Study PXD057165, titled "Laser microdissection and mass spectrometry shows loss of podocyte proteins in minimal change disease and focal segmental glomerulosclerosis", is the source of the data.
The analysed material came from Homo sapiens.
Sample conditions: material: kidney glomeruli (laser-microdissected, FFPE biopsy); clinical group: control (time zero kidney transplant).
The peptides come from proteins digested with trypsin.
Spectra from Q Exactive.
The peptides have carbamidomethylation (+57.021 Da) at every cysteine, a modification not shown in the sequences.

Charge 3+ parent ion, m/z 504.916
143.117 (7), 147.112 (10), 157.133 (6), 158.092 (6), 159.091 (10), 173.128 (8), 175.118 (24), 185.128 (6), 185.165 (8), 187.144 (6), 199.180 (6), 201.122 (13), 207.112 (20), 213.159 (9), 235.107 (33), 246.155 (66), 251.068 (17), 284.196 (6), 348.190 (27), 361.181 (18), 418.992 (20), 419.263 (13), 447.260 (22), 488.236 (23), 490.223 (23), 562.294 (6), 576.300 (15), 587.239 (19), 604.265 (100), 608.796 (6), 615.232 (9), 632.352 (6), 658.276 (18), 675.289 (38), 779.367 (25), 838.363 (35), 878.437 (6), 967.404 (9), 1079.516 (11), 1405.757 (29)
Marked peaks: internal-AL-CO at 157.133, y1-NH3 at 158.092, y1 at 175.118, internal-AL at 185.128, internal-LV-CO at 185.165, a2 at 207.112, internal-LV at 213.159, b2 at 235.107, y2 at 246.155, internal-ALV at 284.196, b3 at 348.190, y3 at 361.181, a4 at 419.263, b4 at 447.260, y4 at 490.223, y5-NH3 at 587.239, y5 at 604.265, y6-NH3 at 658.276, y7 at 838.363, y8 at 967.404
Peptide: YALVVEYANEDAR
Estimated probability: 0.99
Intensity explained: 63%
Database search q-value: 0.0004
Organism: Homo sapiens
Precursor neutral mass: 1511.726 Da
Order taken from the database: Y1-A2, Y7-A8